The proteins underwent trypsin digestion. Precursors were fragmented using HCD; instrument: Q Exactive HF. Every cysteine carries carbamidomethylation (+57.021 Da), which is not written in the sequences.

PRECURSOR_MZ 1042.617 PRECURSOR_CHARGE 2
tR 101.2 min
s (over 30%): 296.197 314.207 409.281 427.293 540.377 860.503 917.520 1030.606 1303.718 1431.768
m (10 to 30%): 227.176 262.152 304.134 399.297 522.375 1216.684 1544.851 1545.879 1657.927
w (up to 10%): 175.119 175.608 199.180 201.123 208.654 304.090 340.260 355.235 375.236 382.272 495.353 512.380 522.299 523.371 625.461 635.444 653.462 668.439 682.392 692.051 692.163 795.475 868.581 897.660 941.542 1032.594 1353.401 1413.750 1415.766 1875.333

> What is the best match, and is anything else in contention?
1. ISLLLIQSWLGPLQFLSR (99%)

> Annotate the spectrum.
y_1 = 175.119, y_2 = 262.152, y_3 = 375.236, y_4 = 522.299, y_7 = 860.503, y_8 = 917.520, y_9 = 1030.606, y_10 = 1216.684, y_11 = 1303.718, y_12 = 1431.768, y_13 = 1544.851, y_14 = 1657.927, b_2 = 201.123, b_3 = 314.207, b_4 = 427.293, b_5 = 540.377, b_6 = 653.462, y_12-H2O = 1413.750, b_3-H2O = 296.197, b_4-H2O = 409.281, b_6-H2O = 635.444, a_4 = 399.297, a_5 = 512.380, a_6 = 625.461, internal LL-CO = 199.180, internal LL = 227.176, internal LLL = 340.260, internal LIQ = 355.235

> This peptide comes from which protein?
Somatotropin (GH1, P01246), residues 104 to 121 (not unique: other genes encoding it, 7).

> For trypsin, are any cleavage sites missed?
It has none.